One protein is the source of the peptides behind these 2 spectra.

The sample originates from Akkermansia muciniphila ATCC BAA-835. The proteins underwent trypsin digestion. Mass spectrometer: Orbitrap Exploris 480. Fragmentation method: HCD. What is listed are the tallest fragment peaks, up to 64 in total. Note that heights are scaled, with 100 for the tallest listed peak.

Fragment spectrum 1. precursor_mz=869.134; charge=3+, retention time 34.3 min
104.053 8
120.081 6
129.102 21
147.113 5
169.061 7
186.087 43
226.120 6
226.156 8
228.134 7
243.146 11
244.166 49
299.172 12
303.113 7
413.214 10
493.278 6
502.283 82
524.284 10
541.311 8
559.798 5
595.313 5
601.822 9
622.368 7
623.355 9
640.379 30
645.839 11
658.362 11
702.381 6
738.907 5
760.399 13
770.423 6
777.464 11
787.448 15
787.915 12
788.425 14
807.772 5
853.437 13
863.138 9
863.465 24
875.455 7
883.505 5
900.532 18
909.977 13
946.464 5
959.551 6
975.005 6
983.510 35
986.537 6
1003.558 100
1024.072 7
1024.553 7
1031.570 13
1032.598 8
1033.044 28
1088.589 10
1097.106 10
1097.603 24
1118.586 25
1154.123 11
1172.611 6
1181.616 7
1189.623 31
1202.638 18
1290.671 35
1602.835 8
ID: ANLNKVFLMGNLTADPELRYTPK
Posterior probability: 99%
Fragment matches: immonium M at 104.053; immonium F at 120.081; y1-18 at 129.102; y1 at 147.113; b2-17 at 169.061; b2 at 186.087; y2-18 at 226.156; int NL at 228.134; int NK at 243.146; y2 at 244.166; b3 at 299.172; int MGN at 303.113; b4 at 413.214; y8-18^2+ at 493.278; y8^2+ at 502.283; b5-17 at 524.284; b5 at 541.311; y9^2+ at 559.798; y10^2+ at 595.313; b11^2+ at 601.822; b6-18 at 622.368; b6-17 at 623.355; b6 at 640.379; y11^2+ at 645.839; b12^2+ at 658.362; y12^2+ at 702.381; int PELRYT at 760.399; b7-17 at 770.423; y6 at 777.464; b7 at 787.448; y14^2+ at 787.915; y15^2+ at 853.437; parent-18^3+ at 863.138; parent-17^3+ at 863.465; b8-17 at 883.505; b8 at 900.532; y16^2+ at 909.977; y17-17^2+ at 975.005; y17^2+ at 983.510; y8-17 at 986.537; y8 at 1003.558; b9 at 1031.570; y18^2+ at 1033.044; b10 at 1088.589; y9 at 1118.586; y20^2+ at 1154.123; b21^2+ at 1181.616; y10 at 1189.623; b11 at 1202.638; y11 at 1290.671; b15 at 1602.835

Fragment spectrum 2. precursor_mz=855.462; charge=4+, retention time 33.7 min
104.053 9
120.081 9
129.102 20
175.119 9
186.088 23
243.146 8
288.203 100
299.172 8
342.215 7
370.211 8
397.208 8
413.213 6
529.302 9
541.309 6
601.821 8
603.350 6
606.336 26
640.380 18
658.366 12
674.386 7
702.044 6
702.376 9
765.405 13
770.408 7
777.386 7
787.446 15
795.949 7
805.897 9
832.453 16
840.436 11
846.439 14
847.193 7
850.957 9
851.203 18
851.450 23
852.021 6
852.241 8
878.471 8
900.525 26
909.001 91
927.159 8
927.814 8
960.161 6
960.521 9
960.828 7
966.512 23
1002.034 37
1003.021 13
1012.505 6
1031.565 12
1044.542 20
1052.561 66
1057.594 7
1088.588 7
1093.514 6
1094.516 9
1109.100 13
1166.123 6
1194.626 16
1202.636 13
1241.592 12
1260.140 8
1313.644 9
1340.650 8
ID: ANLNKVFLMGNLTADPELRYTPKGTAVTDIR
Posterior probability: 99%
Fragment matches: immonium M at 104.053; immonium F at 120.081; y1 at 175.119; b2 at 186.088; int NK at 243.146; y2 at 288.203; b3 at 299.172; int NKV at 342.215; b4 at 413.213; y10^2+ at 529.302; b5 at 541.309; b11^2+ at 601.821; y5 at 603.350; y16^3+ at 606.336; b6 at 640.380; b12^2+ at 658.366; y6 at 674.386; y19^3+ at 702.044; y19^3+ isotope at 702.376; b7-17 at 770.408; b7 at 787.446; y14^2+ at 795.949; y8 at 832.453; y23^3+ at 840.436; parent-18^4+ at 850.957; parent-17^4+ at 851.203; parent-17^4+ isotope at 851.450; b8 at 900.525; y16^2+ at 909.001; y25^3+ at 927.159; y26^3+ at 960.161; y17^2+ at 966.512; y18^2+ at 1002.034; b9 at 1031.565; b29^3+ at 1044.542; y19^2+ at 1052.561; y10 at 1057.594; b10 at 1088.588; y20^2+ at 1109.100; y21^2+ at 1166.123; y22^2+ at 1194.626; b11 at 1202.636; y23^2+ at 1260.140

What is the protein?
Single-stranded DNA-binding protein (Amuc_1863, B2UN66).

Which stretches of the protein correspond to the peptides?
ANLNKVFLMGNLTADPELRYTPK (2-24), ANLNKVFLMGNLTADPELRYTPKGTAVTDIR (2-32).

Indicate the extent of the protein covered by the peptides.
Residues covered: 31; residues in the protein: 166; coverage: 19%.